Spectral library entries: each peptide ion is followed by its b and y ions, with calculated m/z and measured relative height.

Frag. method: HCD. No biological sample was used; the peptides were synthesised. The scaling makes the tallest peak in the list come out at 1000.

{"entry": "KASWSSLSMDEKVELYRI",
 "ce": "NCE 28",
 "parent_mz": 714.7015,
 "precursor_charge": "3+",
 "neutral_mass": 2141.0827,
 "mz": [132.102, 200.139, 287.171, 288.203, 451.266, 460.782, 473.251, 525.303, 547.253, 560.283, 564.350, 582.817, 647.315, 648.337, 675.822, 691.853, 693.393, 725.356, 748.395, 760.399, 789.877, 791.911, 792.461, 835.427, 847.431, 920.556, 928.467, 971.983, 978.471, 1007.501, 1049.599, 1093.498, 1164.626, 1222.541, 1295.666, 1382.698],
 "intensity": [67, 217, 67, 100, 250, 250, 83, 350, 50, 50, 300, 67, 83, 100, 33, 167, 933, 283, 117, 167, 83, 200, 1000, 450, 133, 183, 200, 700, 100, 417, 100, 300, 133, 200, 67, 67],
 "annotation": ["y1+", "b2+", "b3+", "y2+", "y3+", "y7++", "b4+", "y8++", "b10++", "b5+", "y4+", "y9++", "b6+", "y10++", "b12++", "y11++", "y5+", "b13++", "y12++", "b7+", "b14++", "y13++", "y6+", "y14++", "b8+", "y7+", "y15++", "y16++", "b9+", "y17++", "y8+", "b10+", "y9+", "b11+", "y10+", "y11+"]}

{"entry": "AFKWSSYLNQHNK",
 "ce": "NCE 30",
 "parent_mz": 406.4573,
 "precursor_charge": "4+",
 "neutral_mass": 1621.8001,
 "mz": [131.081, 147.113, 219.113, 261.156, 320.662, 377.204, 398.215, 458.735, 468.905, 502.251, 526.273, 545.767, 549.274, 638.807, 640.316, 702.855, 753.400, 916.464, 1003.496, 1090.528],
 "intensity": [110, 770, 120, 470, 170, 380, 580, 280, 120, 280, 260, 260, 50, 290, 1000, 50, 570, 160, 160, 220],
 "annotation": ["y2++", "y1+", "b2+", "y2+", "y5++", "y6++", "y3+", "y7++", "y11+++", "y8++", "y4+", "y9++", "b9++", "y10++", "y5+", "y11++", "y6+", "y7+", "y8+", "y9+"]}

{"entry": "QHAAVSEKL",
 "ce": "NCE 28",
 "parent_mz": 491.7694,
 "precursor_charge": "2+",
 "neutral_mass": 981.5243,
 "mz": [132.102, 260.197, 266.125, 337.162, 389.239, 408.199, 426.222, 427.740, 476.271, 507.267, 575.340, 594.299, 646.377, 717.414, 723.342, 851.437, 854.473],
 "intensity": [110, 520, 270, 150, 100, 100, 360, 350, 660, 160, 280, 60, 430, 1000, 240, 20, 50],
 "annotation": ["y1+", "y2+", "b2+", "b3+", "y3+", "b4+", "b8++", "y8++", "y4+", "b5+", "y5+", "b6+", "y6+", "y7+", "b7+", "b8+", "y8+"]}

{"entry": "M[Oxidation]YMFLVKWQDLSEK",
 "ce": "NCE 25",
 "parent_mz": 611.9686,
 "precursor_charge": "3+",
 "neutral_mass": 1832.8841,
 "mz": [147.113, 276.155, 311.106, 363.187, 442.146, 453.222, 476.271, 517.269, 566.803, 589.215, 591.298, 623.346, 696.880, 702.299, 719.357, 762.400, 801.367, 843.932, 905.436, 1033.531, 1132.600, 1245.684],
 "intensity": [182, 61, 242, 121, 182, 30, 273, 303, 273, 30, 636, 333, 1000, 91, 151, 667, 121, 91, 364, 182, 61, 30],
 "annotation": ["y1+", "y2+", "b2+", "y3+", "b3+", "y7++", "y4+", "y8++", "y9++", "b4+", "y5+", "y10++", "y11++", "b5+", "y6+", "y12++", "b6+", "y13++", "y7+", "y8+", "y9+", "y10+"]}

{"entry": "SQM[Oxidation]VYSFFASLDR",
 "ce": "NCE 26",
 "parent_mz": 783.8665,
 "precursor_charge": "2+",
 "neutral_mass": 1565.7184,
 "mz": [175.119, 216.098, 290.146, 363.133, 403.230, 462.202, 490.262, 561.299, 625.265, 676.321, 708.367, 712.297, 740.350, 855.436, 859.365, 942.468, 1006.434, 1077.471, 1105.531, 1204.600, 1351.635],
 "intensity": [110, 570, 70, 640, 70, 410, 230, 250, 130, 190, 300, 50, 50, 280, 30, 790, 30, 20, 1000, 440, 270],
 "annotation": ["y1+", "b2+", "y2+", "b3+", "y3+", "b4+", "y4+", "y5+", "b5+", "y11++", "y6+", "b6+", "y12++", "y7+", "b7+", "y8+", "b8+", "b9+", "y9+", "y10+", "y11+"]}

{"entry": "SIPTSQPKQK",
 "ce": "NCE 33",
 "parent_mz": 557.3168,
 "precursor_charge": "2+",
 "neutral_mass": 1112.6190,
 "mz": [147.113, 201.123, 275.171, 408.732, 457.259, 500.319, 628.378, 715.410, 816.457, 913.510],
 "intensity": [30, 60, 20, 30, 1000, 170, 20, 170, 140, 410],
 "annotation": ["y1+", "b2+", "y2+", "y7++", "y8++", "y4+", "y5+", "y6+", "y7+", "y8+"]}

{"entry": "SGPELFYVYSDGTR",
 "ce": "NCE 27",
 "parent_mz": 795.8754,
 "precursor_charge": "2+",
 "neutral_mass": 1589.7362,
 "mz": [175.119, 242.114, 333.188, 371.156, 448.215, 484.240, 535.247, 631.309, 698.310, 723.849, 752.359, 794.372, 797.379, 893.440, 960.442, 1056.504, 1107.510, 1220.595, 1349.637],
 "intensity": [20, 50, 160, 220, 60, 230, 150, 130, 420, 240, 10, 70, 400, 60, 830, 20, 1000, 260, 50],
 "annotation": ["y1+", "b3+", "y3+", "b4+", "y4+", "b5+", "y5+", "b6+", "y6+", "y12++", "y13++", "b7+", "y7+", "b8+", "y8+", "b9+", "y9+", "y10+", "y11+"]}

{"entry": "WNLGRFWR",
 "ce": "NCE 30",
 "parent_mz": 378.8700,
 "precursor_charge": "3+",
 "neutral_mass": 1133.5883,
 "mz": [175.119, 332.688, 361.198, 414.214, 417.740, 474.762, 508.267, 774.405],
 "intensity": [210, 10, 240, 30, 240, 1000, 90, 30],
 "annotation": ["y1+", "y4++", "y2+", "b3+", "y6++", "y7++", "y3+", "b6+"]}

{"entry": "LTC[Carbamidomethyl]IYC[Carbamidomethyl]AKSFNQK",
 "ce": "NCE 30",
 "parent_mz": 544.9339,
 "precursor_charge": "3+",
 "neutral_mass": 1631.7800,
 "mz": [147.113, 215.139, 275.171, 375.170, 491.742, 536.283, 573.274, 623.315, 629.816, 709.831, 751.410, 760.355, 822.447, 982.477, 1145.541, 1258.625],
 "intensity": [230, 300, 50, 100, 130, 120, 560, 220, 360, 1000, 110, 640, 160, 210, 320, 40],
 "annotation": ["y1+", "b2+", "y2+", "b3+", "y8++", "y4+", "y9++", "y5+", "y10++", "y11++", "y6+", "y12++", "y7+", "y8+", "y9+", "y10+"]}

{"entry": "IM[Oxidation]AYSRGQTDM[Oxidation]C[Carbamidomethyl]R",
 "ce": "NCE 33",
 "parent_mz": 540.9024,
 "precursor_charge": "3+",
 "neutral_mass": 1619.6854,
 "mz": [175.119, 261.127, 332.164, 335.150, 482.185, 563.740, 597.212, 645.272, 680.790, 698.260, 754.308, 883.340],
 "intensity": [30, 140, 40, 10, 110, 90, 20, 210, 1000, 30, 370, 20],
 "annotation": ["y1+", "b2+", "b3+", "y2+", "y3+", "y9++", "y4+", "y10++", "y11++", "y5+", "y12++", "y7+"]}

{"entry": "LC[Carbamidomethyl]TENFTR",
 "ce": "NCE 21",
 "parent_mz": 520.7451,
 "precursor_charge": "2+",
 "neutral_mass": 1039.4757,
 "mz": [175.119, 274.122, 276.167, 423.235, 464.203, 504.212, 537.278, 618.255, 666.321, 767.368, 927.399],
 "intensity": [30, 560, 60, 40, 280, 20, 80, 10, 130, 1000, 140],
 "annotation": ["y1+", "b2+", "y2+", "y3+", "y7++", "b4+", "y4+", "b5+", "y5+", "y6+", "y7+"]}

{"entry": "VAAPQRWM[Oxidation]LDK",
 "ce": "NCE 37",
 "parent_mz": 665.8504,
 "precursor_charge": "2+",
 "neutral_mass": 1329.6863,
 "mz": [147.113, 171.113, 242.150, 262.140, 375.224, 522.259, 545.279, 580.798, 616.316, 623.362, 708.339, 809.442, 956.477, 992.498, 1069.561, 1089.551, 1160.588, 1184.588, 1231.625],
 "intensity": [260, 1000, 110, 280, 90, 30, 210, 100, 40, 80, 20, 40, 40, 30, 10, 160, 50, 30, 30],
 "annotation": ["y1+", "b2+", "b3+", "y2+", "y3+", "y4+", "y8++", "y9++", "y10++", "b6+", "y5+", "b7+", "b8+", "y7+", "b9+", "y8+", "y9+", "b10+", "y10+"]}

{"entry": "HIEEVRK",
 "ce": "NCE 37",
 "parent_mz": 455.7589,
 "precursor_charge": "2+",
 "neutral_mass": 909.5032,
 "mz": [147.113, 251.150, 303.214, 382.706, 402.282, 509.235, 531.325, 660.367, 773.452],
 "intensity": [240, 540, 40, 40, 380, 100, 150, 1000, 760],
 "annotation": ["y1+", "b2+", "y2+", "b6++", "y3+", "b4+", "y4+", "y5+", "y6+"]}

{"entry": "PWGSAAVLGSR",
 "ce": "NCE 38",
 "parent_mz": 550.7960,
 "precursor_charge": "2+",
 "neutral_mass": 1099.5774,
 "mz": [175.119, 284.139, 319.172, 341.161, 432.257, 531.325, 602.362, 673.399, 760.431, 817.453, 1003.532],
 "intensity": [100, 140, 40, 20, 60, 70, 140, 110, 140, 1000, 450],
 "annotation": ["y1+", "b2+", "y3+", "b3+", "y4+", "y5+", "y6+", "y7+", "y8+", "y9+", "y10+"]}